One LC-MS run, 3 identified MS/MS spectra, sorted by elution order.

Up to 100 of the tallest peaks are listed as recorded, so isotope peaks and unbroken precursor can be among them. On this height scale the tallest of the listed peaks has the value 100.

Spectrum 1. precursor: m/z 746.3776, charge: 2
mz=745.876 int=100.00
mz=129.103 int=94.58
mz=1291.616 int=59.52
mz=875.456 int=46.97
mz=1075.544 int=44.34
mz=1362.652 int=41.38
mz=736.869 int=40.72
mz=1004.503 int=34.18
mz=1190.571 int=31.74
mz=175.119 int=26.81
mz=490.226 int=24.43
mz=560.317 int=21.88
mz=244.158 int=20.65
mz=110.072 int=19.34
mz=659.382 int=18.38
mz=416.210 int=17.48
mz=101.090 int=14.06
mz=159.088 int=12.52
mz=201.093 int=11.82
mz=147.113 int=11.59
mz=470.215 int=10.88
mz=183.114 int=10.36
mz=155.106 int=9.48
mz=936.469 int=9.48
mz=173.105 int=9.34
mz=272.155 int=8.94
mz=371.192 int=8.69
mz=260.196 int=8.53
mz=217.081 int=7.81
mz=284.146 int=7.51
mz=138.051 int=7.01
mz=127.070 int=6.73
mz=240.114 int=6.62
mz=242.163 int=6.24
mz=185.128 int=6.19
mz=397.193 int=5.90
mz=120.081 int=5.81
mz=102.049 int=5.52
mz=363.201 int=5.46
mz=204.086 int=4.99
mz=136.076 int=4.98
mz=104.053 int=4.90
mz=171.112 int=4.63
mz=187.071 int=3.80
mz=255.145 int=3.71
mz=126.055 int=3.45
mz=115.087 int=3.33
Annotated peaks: prec++ at 745.876; y12+ at 1291.616; y8+ at 875.456; y10+ at 1075.544; y13+ at 1362.652; prec-H2O++ at 736.869; y9+ at 1004.503; y11+ at 1190.571; y1+ at 175.119; y5+ at 560.317; y6+ at 659.382; b4+ at 416.210; b2-NH3+ at 183.114; int(TD) at 217.081; int(VA) at 171.112; int(DA) at 187.071
Rank 1: KATDAESEVASLNR via the M+1 peak (99%)

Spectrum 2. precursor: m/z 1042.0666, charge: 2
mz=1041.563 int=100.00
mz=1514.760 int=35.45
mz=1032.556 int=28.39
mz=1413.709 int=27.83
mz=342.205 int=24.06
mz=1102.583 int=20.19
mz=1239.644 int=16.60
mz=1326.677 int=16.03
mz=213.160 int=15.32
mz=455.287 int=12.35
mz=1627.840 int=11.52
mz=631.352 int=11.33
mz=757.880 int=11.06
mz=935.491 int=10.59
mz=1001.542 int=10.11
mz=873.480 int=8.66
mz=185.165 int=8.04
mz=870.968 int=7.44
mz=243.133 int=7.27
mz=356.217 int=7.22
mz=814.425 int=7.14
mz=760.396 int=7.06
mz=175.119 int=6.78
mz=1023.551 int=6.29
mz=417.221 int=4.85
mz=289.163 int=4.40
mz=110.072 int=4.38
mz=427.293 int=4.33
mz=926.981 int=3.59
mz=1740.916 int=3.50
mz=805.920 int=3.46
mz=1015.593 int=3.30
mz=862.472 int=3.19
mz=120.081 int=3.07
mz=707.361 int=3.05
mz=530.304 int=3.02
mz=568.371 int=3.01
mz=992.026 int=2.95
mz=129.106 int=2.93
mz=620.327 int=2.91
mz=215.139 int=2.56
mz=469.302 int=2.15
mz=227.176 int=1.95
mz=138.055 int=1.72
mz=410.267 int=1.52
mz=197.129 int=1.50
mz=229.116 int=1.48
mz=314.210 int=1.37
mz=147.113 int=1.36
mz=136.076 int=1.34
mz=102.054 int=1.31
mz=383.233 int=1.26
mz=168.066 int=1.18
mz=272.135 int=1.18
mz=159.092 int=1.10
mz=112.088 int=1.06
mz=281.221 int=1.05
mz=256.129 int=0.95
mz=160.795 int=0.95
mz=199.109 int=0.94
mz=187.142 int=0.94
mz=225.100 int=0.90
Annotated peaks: prec++ at 1041.563; y13+ at 1514.760; prec-H2O++ at 1032.556; y12+ at 1413.709; b3+ at 342.205; y9+ at 1102.583; y10+ at 1239.644; y11+ at 1326.677; b2+ at 213.160; b4+ at 455.287; y14+ at 1627.840; y5+ at 631.352; y13++ at 757.880; y16++ at 935.491; y8+ at 1001.542; y7+ at 873.480; a2+ at 185.165; y15++ at 870.968; int(LE) at 243.133; int(LEL) at 356.217; y14++ at 814.425; y6+ at 760.396; y1+ at 175.119; y3+ at 417.221; y2+ at 289.163; imm H at 110.072; a4+ at 427.293; y16-NH3++ at 926.981; y15+ at 1740.916; y12++ at 707.361; y4+ at 530.304; b5+ at 568.371; y17++ at 992.026; y10++ at 620.327; int(LT) at 215.139; int(LELL) at 469.302; int(LL) at 227.176; int(LT-H2O) at 197.129; a3+ at 314.210; imm E at 102.054; y2-NH3+ at 272.135; imm R-NH3 at 112.088; int(LT-CO) at 187.142; int(SH) at 225.100
Rank 1: VLELLTSSHTQLETLQNR via the M+1 peak (99%)

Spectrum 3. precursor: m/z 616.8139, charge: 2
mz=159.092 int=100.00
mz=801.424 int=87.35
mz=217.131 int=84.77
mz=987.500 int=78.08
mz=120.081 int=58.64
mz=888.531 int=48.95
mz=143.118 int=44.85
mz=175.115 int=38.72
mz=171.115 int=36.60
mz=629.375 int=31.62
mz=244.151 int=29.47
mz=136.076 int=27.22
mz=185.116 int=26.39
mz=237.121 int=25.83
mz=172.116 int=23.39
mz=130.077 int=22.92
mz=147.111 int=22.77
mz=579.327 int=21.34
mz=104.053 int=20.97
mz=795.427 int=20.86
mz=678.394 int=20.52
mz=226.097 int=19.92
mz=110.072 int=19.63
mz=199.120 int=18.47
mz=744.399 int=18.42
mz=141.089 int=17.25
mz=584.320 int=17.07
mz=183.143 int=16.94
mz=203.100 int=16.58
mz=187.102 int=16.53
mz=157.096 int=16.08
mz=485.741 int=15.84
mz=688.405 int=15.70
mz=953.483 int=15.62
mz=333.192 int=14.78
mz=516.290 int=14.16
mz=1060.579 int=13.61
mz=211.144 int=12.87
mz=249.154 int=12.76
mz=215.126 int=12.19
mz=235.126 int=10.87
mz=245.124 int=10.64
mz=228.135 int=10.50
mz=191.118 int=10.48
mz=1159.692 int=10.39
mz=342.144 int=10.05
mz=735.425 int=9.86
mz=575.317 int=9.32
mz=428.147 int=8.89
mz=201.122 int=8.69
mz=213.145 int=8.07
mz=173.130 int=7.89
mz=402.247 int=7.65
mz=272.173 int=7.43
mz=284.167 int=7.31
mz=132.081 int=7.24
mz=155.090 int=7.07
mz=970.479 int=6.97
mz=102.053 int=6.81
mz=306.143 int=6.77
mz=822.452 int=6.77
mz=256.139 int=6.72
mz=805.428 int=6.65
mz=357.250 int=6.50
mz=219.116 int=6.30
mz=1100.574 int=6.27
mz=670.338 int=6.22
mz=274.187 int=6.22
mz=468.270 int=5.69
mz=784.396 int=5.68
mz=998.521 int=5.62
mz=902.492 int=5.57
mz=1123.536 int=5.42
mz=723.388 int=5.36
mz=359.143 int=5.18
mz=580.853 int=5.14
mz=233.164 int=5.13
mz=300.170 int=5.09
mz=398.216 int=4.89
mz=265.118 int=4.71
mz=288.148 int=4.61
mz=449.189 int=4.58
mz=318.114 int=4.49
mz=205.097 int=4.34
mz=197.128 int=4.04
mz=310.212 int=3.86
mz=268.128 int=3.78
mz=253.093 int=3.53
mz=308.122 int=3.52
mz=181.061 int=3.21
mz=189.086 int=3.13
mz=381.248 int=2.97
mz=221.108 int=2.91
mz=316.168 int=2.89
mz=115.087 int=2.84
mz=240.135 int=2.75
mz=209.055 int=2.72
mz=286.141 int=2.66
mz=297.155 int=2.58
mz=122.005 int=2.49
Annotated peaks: imm W at 159.092; y7+ at 801.424; y8+ at 987.500; y5+ at 629.375; imm M at 104.053; y6+ at 744.399; y8-NH3++ at 485.741; y4+ at 516.290; y3+ at 402.247; y8-NH3+ at 970.479; y2+ at 274.187; y7-NH3+ at 784.396; int(GDL) at 286.141
Rank 1: MLWGDLNQVR via the M+1 peak (90%)

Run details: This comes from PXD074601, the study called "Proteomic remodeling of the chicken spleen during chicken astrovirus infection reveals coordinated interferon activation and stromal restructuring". Source organism: Gallus gallus. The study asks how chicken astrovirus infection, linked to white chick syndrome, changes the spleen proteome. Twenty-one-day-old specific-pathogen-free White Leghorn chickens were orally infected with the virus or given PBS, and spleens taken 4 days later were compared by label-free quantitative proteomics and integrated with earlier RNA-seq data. The sample: strain: specific-pathogen-free White Leghorn; material: spleen; time: 4 days post-infection. Peptides were produced with trypsin as the protease. What were the spectra measured on? Q Exactive.